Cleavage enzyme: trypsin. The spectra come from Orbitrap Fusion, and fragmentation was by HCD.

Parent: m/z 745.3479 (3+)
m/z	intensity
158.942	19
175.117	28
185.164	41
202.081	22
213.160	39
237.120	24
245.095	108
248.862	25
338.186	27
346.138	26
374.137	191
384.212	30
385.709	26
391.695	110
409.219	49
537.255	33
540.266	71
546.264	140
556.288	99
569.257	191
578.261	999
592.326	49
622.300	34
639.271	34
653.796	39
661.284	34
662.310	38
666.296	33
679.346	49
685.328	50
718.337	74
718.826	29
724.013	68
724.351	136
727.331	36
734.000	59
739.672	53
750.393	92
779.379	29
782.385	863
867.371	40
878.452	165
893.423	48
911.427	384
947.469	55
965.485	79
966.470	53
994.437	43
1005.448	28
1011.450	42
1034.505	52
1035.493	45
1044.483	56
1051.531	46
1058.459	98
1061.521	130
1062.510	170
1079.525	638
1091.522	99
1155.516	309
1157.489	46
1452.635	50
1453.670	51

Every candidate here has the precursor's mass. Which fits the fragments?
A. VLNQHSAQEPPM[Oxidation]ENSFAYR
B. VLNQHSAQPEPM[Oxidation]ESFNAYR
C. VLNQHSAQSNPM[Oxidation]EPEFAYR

Candidate C. Ion matches (b and y): 10 for A, 9 for B and 22 for C.

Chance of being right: 99%
Fragment annotation: 175.117 -> y1+; 185.164 -> a2+; 202.081 -> internal-SN; 213.160 -> b2+; 245.095 -> internal-PM[Oxidation]; 338.186 -> y2+; 374.137 -> internal-PM[Oxidation]E; 391.695 -> y6++; 409.219 -> y3+; 540.266 -> b10++; 546.264 -> y9-CH4SO++; 556.288 -> y4+; 569.257 -> y9-H2O++; 578.261 -> y9++; 592.326 -> b5+; 653.796 -> b12-NH3++; 662.310 -> b12++; 679.346 -> b6+; 685.328 -> y5+; 724.013 -> p-CH4SO+++; 724.351 -> p-CH4SO+++ isotope; 739.672 -> p-NH3+++; 750.393 -> b7+; 782.385 -> y6+; 878.452 -> b8+; 893.423 -> y7-H2O+; 911.427 -> y7+; 947.469 -> b9-H2O+; 965.485 -> b9+; 1011.450 -> y17++; 1051.531 -> a10+; 1058.459 -> y8+; 1061.521 -> b10-H2O+; 1062.510 -> b10-NH3+; 1079.525 -> b10+; 1091.522 -> y9-CH4SO+; 1155.516 -> y9+; 1452.635 -> b13+